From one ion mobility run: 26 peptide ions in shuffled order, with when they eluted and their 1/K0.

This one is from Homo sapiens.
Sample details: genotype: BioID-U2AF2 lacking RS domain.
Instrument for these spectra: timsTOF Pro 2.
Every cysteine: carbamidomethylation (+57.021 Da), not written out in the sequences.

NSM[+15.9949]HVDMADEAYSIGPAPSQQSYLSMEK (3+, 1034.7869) RT 67.9 min; 1/K0 = 1.058
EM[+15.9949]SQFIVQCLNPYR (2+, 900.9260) RT 74.0 min; 1/K0 = 1.125
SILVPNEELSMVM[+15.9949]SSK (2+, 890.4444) RT 79.6 min; 1/K0 = 1.107
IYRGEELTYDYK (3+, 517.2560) RT 47.1 min; 1/K0 = 0.815
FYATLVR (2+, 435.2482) RT 53.9 min; 1/K0 = 0.840
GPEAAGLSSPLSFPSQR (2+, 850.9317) RT 69.9 min; 1/K0 = 1.079
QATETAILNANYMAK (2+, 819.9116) RT 61.6 min; 1/K0 = 1.108
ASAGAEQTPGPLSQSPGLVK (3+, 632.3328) RT 57.8 min; 1/K0 = 0.862
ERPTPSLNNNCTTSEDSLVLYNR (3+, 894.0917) RT 60.0 min; 1/K0 = 1.013
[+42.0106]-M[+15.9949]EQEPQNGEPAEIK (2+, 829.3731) RT 45.9 min; 1/K0 = 1.075
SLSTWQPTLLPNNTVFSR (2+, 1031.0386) RT 87.6 min; 1/K0 = 1.206
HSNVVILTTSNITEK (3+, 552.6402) RT 54.4 min; 1/K0 = 0.907
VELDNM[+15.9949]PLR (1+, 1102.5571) RT 46.4 min; 1/K0 = 1.420
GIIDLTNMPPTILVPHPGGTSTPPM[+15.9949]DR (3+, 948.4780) RT 90.0 min; 1/K0 = 1.014
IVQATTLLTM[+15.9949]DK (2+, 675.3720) RT 59.8 min; 1/K0 = 1.001
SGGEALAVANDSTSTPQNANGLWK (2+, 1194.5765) RT 65.9 min; 1/K0 = 1.273
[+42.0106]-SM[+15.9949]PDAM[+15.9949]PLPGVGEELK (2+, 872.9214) RT 72.8 min; 1/K0 = 1.115
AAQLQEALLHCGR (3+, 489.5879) RT 52.2 min; 1/K0 = 0.823
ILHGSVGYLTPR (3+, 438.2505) RT 48.9 min; 1/K0 = 0.805
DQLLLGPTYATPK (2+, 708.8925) RT 67.9 min; 1/K0 = 1.029
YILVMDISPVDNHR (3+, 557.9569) RT 74.0 min; 1/K0 = 0.870
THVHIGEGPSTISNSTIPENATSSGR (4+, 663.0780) RT 49.4 min; 1/K0 = 0.925
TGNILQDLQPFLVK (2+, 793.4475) RT 97.0 min; 1/K0 = 1.045
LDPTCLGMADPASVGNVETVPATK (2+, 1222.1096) RT 78.1 min; 1/K0 = 1.302
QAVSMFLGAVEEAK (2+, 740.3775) RT 77.4 min; 1/K0 = 1.016
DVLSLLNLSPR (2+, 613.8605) RT 93.1 min; 1/K0 = 0.983